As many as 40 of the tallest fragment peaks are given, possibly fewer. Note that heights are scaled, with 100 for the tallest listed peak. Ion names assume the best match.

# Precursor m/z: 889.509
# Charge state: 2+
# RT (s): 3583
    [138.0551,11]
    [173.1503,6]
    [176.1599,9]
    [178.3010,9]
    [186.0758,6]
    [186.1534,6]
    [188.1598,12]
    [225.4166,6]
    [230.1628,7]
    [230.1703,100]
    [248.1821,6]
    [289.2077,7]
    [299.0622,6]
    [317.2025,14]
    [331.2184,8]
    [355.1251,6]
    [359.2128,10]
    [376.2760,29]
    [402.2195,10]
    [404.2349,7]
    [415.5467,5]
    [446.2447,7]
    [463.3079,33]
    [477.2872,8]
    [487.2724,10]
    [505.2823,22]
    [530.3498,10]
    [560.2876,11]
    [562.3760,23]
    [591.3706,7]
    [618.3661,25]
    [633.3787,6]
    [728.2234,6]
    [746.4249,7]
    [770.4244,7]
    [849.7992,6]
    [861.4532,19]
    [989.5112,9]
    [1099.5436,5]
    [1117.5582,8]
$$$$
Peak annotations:
376.2760 y1
463.3079 y2
562.3760 y3
317.2025 b1
404.2349 b2
505.2823 b3
618.3661 b4
746.4249 b5
861.4532 b6
989.5112 b7
487.2724 b3-H2O
289.2077 a1
477.2872 a3
230.1703 cleaved tag
Ranked matches:
1. [TMT6plex]-SSTIQDQQVVSK[TMT6plex] [99%]
Mods: a TMT 6/10/11-plex tag on the N-terminus and a TMT 6/10/11-plex tag on K12
Theoretical neutral mass: 1776.9987 Da
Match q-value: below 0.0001
Organism: Mus musculus
Precursor neutral mass: 1777.003 Da
Residues whose order the peaks leave open: Q8-V9

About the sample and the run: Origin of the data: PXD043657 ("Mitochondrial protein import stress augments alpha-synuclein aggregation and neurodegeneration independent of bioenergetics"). This one is from Mus musculus. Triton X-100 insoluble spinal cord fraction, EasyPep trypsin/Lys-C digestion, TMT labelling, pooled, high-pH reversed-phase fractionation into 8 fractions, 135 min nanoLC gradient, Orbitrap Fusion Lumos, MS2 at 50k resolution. Conditions of this sample: material: spinal cord, Triton X-100 insoluble fraction; extract: 0.5% Triton X-100 insoluble fraction. Digested with trypsin. These spectra were measured on Orbitrap Fusion Lumos.